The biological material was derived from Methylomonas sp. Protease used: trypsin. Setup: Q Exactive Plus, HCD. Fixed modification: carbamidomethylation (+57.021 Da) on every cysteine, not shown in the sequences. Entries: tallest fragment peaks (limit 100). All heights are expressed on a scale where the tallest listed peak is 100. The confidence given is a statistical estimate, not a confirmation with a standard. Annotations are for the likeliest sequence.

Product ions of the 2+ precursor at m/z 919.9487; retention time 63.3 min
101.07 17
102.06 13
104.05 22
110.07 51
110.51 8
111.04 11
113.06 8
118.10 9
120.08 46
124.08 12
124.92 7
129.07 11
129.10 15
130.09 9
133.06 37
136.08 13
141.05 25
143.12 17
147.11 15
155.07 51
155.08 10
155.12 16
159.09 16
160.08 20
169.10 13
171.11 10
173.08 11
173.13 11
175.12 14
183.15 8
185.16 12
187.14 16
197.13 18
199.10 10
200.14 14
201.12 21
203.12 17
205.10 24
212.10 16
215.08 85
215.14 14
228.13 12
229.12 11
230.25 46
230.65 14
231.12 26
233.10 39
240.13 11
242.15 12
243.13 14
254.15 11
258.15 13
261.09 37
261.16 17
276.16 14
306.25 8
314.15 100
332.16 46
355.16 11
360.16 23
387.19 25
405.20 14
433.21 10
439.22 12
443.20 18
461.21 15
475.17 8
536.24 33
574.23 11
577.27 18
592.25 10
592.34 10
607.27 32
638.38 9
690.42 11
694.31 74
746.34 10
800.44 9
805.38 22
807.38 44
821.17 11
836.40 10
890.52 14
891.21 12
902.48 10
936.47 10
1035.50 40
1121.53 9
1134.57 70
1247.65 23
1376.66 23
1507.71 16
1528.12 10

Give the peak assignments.
147.11 (y1 +K) | 276.16 (y2 +E) | 405.20 (y3 +E) | 536.24 (y4 +M) | 607.27 (y5 +A) | 694.31 (y6 +S) | 807.38 (y7 +I) | 1035.50 (y9 +DL) | 1134.57 (y10 +V) | 1247.65 (y11 +I) | 233.10 (b2 +MT) | 332.16 (b3 +V) | 592.25 (b5 +ME) | 129.10 (y1-18) | 130.09 (y1-17) | 258.15 (y2-18) | 387.19 (y3-18) | 902.48 (y8-18) | 215.08 (b2-18) | 314.15 (b3-18) | 574.23 (b5-18) | 205.10 (a2) | 360.16 (internal VME) | 461.21 (internal TVME) | 102.06 (imm. E) | 104.05 (imm. M)

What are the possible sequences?
MTVMEIVDLISAMEEK (98%)

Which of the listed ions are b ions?
b2, b3 and b5.

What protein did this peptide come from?
Large ribosomal subunit protein bL12 (rplL, A0ABY2CR36, Methylomonas methanica), residues 15 to 30 (shared; other genes: 1).